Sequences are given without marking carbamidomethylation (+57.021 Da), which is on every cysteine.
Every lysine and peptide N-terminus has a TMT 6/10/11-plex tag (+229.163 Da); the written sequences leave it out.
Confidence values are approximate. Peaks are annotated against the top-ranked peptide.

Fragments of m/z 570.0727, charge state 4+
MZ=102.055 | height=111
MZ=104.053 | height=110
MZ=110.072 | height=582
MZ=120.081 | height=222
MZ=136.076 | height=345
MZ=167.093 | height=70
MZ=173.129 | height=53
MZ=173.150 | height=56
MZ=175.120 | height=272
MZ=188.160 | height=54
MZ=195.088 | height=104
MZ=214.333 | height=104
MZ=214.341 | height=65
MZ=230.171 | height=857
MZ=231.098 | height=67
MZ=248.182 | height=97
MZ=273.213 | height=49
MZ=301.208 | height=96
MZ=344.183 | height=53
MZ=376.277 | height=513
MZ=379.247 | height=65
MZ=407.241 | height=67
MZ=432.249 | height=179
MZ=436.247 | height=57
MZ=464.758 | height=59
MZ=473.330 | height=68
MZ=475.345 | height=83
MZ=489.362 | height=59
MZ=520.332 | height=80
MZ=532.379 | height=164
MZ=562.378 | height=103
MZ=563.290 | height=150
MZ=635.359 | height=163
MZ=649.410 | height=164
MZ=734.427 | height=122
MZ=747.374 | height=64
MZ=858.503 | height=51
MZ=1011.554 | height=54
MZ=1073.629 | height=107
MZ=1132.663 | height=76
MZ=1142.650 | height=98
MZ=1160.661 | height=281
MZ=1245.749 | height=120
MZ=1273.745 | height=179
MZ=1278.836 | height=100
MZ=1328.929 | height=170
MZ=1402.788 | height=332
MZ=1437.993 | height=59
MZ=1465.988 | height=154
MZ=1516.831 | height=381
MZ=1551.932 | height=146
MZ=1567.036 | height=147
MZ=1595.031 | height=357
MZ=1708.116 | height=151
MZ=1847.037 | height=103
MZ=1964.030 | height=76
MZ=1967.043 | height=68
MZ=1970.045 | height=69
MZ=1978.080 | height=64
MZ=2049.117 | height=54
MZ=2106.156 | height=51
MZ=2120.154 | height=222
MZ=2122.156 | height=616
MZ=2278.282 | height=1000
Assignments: [(102.055, "immonium E"), (104.053, "immonium M"), (120.081, "immonium F"), (136.076, "immonium Y"), (175.120, "y1"), (230.171, "tag ion"), (273.213, "a1"), (301.208, "b1"), (432.249, "b2"), (532.379, "y2"), (563.290, "b3"), (1278.836, "y6"), (1551.932, "y9")]
Top hit: AMMYSGELKFEKR (99%)
Mass error: -0.6 ppm; Bonds covered: 7 of 12; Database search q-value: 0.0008; From protein: Inosine-5'-monophosphate dehydrogenase 2 (IMPDH2, P12268); Residues: 481-493; Protein's organism: Homo sapiens; Observed mass: 2276.262 Da

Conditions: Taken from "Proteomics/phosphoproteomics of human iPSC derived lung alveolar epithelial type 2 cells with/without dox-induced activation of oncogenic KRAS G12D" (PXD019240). Organism: Homo sapiens. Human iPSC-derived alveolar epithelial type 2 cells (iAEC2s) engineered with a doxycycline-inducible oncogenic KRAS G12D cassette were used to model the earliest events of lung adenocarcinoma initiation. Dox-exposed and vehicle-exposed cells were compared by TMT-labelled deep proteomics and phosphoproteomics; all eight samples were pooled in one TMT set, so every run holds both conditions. The sample: strain: iPSC line with NKX2-1 GFP and SFTPC tdTomato reporters; material: iPSC-derived alveolar epithelial type 2 cells; genotype: doxycycline-inducible KRAS G12D in AAVS1; extract: whole proteome; tmt mix: doxycycline vs vehicle. Proteins were proteolysed with trypsin. The experiment used Q Exactive HF-X as its mass spectrometer. Peaks come from MaxQuant's processed lists, in which most multiply charged fragments are given as 1+.